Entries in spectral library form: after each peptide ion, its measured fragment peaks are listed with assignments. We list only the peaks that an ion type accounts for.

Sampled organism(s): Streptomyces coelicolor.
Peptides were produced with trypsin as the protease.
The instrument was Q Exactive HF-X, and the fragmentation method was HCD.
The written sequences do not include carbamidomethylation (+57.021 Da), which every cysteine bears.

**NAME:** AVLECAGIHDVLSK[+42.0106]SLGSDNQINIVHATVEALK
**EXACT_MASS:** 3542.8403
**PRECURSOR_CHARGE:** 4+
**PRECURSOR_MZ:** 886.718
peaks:
> ion at 110.071, 141 [imm(H)]
> ion at 126.091, 1000 [imm(K(ac)-NH3)]
> ion at 129.102, 213 [y1-H2O+]
> ion at 130.086, 134 [y1-NH3+]
> ion at 143.118, 824 [a2+]
> ion at 147.113, 276 [y1+]
> ion at 171.112, 760 [b2+]
> ion at 173.128, 125 [int(LS-CO)]
> ion at 201.123, 129 [int(LS)]
> ion at 215.138, 122 [int(LE-CO)]
> ion at 228.134, 68 [int(IN)]
> ion at 240.134, 211 [int(SK[+42.0106]-H2O)]
> ion at 243.134, 237 [int(LE)]
> ion at 258.144, 252 [int(SK[+42.0106])]
> ion at 260.196, 142 [y2+]
> ion at 272.159, 78 [int(ATV)]
> ion at 284.197, 271 [b3+]
> ion at 327.165, 234 [int(SK[+42.0106]S-H2O)]
> ion at 331.232, 160 [y3+]
> ion at 341.215, 77 [int(INI)]
> ion at 345.176, 148 [int(SK[+42.0106]S)]
> ion at 353.218, 96 [int(LSK[+42.0106]-H2O)]
> ion at 371.231, 101 [int(LSK[+42.0106])]
> ion at 413.241, 84 [b4+]
> ion at 460.278, 137 [y4+]
> ion at 533.754, 65 [b10++]
> ion at 559.347, 62 [y5+]
> ion at 597.849, 84 [y11++]
> ion at 644.306, 78 [b6+]
> ion at 654.386, 73 [y12++]
> ion at 660.393, 151 [y6+]
> ion at 731.430, 251 [y7+]
> ion at 775.442, 179 [y14++]
> ion at 786.415, 106 [a8+]
> ion at 803.407, 65 [b15-NH3++]
> ion at 814.415, 74 [b8+]
> ion at 832.947, 95 [y15++]
> ion at 833.450, 121 [y15++ 13C]
> ion at 868.486, 457 [y8+]
> ion at 876.466, 199 [y16++]
> ion at 896.473, 180 [y17-NH3++]
> ion at 904.978, 687 [y17++]
> ion at 961.513, 266 [y18++]
> ion at 967.559, 371 [y9+]
> ion at 1005.034, 251 [y19++]
> ion at 1066.492, 137 [b10+]
> ion at 1080.650, 92 [y10+]
> ion at 1165.564, 247 [b11+]
> ion at 1194.685, 337 [y11+]
> ion at 1278.651, 264 [b12+]
> ion at 1307.773, 130 [y12+]
> ion at 1347.669, 88 [b13-H2O+]
> ion at 1365.692, 139 [b13+]
Certainty: 99%